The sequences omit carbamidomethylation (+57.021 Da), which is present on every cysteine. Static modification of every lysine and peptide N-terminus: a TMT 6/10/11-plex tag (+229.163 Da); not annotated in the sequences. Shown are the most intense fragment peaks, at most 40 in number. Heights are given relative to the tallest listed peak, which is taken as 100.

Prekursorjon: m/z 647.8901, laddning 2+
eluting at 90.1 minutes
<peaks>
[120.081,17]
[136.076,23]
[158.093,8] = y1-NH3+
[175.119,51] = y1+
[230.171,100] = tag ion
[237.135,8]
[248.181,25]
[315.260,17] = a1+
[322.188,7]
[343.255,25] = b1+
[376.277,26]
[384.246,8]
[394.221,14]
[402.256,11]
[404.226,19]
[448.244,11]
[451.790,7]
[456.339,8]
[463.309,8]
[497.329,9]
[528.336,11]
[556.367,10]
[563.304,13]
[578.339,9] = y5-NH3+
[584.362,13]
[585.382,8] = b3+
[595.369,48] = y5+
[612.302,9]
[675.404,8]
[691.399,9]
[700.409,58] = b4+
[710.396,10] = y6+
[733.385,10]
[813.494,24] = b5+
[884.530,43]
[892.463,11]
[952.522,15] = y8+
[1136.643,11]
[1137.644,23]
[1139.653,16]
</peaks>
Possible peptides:
1) LELDLHGLR | 98%
PTMs: only the fixed ones; Precursor error: +3.8 ppm; Bonds covered: 5 of 8; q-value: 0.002; From protein: Polyamine-modulated factor 1-binding protein 1 (Pmfbp1, Q9WVQ0); Residues: 367-375

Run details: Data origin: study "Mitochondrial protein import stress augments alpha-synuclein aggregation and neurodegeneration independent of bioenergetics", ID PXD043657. organism=Mus musculus. Enzyme used for proteolysis: trypsin. The measurements were made on Orbitrap Fusion Lumos.